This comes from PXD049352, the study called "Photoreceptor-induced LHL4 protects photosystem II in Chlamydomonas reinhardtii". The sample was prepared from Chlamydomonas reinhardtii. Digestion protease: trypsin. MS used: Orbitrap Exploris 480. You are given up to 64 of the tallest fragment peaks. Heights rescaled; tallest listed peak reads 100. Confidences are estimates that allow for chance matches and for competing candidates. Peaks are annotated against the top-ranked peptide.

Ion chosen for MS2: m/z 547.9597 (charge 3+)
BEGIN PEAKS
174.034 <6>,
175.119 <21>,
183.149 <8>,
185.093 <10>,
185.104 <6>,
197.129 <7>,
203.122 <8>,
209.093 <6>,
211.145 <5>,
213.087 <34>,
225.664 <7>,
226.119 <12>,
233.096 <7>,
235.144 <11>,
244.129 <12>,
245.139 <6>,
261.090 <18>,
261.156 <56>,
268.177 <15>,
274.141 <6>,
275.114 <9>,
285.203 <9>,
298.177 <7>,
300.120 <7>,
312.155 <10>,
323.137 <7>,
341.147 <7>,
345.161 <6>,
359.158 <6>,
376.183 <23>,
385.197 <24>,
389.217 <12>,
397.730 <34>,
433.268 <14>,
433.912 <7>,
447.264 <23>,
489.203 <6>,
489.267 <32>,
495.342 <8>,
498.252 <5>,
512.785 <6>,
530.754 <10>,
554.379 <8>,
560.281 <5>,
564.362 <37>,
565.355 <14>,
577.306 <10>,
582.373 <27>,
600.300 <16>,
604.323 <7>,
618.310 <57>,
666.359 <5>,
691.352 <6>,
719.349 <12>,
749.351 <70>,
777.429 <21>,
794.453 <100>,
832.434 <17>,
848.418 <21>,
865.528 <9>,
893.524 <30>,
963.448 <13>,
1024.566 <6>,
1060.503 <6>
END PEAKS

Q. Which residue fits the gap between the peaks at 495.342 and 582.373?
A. The gap equals 87.031 and corresponds to serine (S), which has a residue mass of 87.032.

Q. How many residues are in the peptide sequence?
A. 14 residues long.

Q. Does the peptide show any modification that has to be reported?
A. Nope.

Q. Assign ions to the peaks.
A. 794.453 b7, 749.351 y6, 618.310 y5, 261.156 y2, 564.362 b5-18, 397.730 b7^2, 213.087 int(PD), 489.267 y4, 893.524 b8, 582.373 b5, 376.183 y3, 447.264 b8^2, 777.429 b7-17, 848.418 y7, 261.090 int(ME), 600.300 y5-18, 268.177 b2-17, 963.448 y8, 244.129 y2-17, 389.217 b7-17^2, 530.754 y9^2, 312.155 int(PDV), 185.093 int(SP), 577.306 b10^2, 285.203 b2, 865.528 a8, 183.149 int(PL-28), 495.342 b4, 554.379 a5, 298.177 int(PLS), 233.096 int(ME-28), 300.120 int(SPD), 489.203 int(MEID), 245.139 y4^2, 359.158 y3-17, 1024.566 b9, 1060.503 y9, 512.785 b9^2, 211.145 int(PL)

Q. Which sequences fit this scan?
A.
1. KRPLSPDVMEIDNK [0.99]

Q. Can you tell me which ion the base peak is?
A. m/z 794.453 corresponds to b7, i.e. the first 7 residues (KRPLSPD), charge 1+.